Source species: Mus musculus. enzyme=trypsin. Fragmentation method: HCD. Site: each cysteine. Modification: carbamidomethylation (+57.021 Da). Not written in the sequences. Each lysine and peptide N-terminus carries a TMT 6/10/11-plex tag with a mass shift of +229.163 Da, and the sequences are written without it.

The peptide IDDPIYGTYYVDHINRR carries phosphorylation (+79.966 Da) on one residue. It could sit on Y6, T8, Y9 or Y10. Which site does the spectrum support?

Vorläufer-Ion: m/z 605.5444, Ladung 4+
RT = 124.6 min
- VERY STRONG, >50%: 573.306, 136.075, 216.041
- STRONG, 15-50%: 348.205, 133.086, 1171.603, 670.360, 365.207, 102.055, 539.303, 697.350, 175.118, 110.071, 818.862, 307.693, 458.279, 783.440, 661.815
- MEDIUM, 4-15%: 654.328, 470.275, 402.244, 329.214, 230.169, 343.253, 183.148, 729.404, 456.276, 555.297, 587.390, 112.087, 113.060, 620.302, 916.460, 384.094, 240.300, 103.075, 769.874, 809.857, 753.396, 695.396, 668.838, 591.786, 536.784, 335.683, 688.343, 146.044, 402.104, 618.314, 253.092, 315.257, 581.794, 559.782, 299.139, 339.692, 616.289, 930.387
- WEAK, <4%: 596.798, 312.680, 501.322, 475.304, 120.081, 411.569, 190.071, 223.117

Y6 bears the modification, and the peptide is IDDPIY[Phospho]GTYYVDHINRR. Ion(s) y10(2+) at 668.838 and y11(2+) at 697.350: match for Y6, no match for T8. Modification at Y6 explains y9(2+) at 618.314, y10(2+) at 668.838 and y11(2+) at 697.350; modification at Y9 does not. ion(s): y8(2+) at 536.784, y10(2+) at 668.838 and y11(2+) at 697.350 | fits: Y6 | does not fit: Y10.

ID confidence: strong
Also possible: IDDPIYGT[Phospho]YYVDHINRR - very weak
Marked peaks for the first candidate:
* 110.071 = Imm-H
* 112.087 = Imm-R-NH3
* 136.075 = Imm-Y
* 175.118 = y1
* 216.041 = Imm-Y(ph)
* 230.169 = whole tag
* 253.092 = internal-DH
* 315.257 = a1
* 339.692 = y5-NH3(2+)
* 343.253 = b1
* 348.205 = y5(2+)
* 384.094 = internal-Y[Phospho]GT-H2O
* 402.104 = internal-Y[Phospho]GT
* 458.279 = b2
* 536.784 = y8(2+)
* 555.297 = b3-H2O
* 573.306 = b3
* 616.289 = y14(3+)
* 618.314 = y9(2+)
* 668.838 = y10(2+)
* 670.360 = b4
* 688.343 = y11-H2O(2+)
* 695.396 = y5
* 697.350 = y11(2+)
* 783.440 = b5
* 809.857 = y12-H2O(2+)
* 818.862 = y12(2+)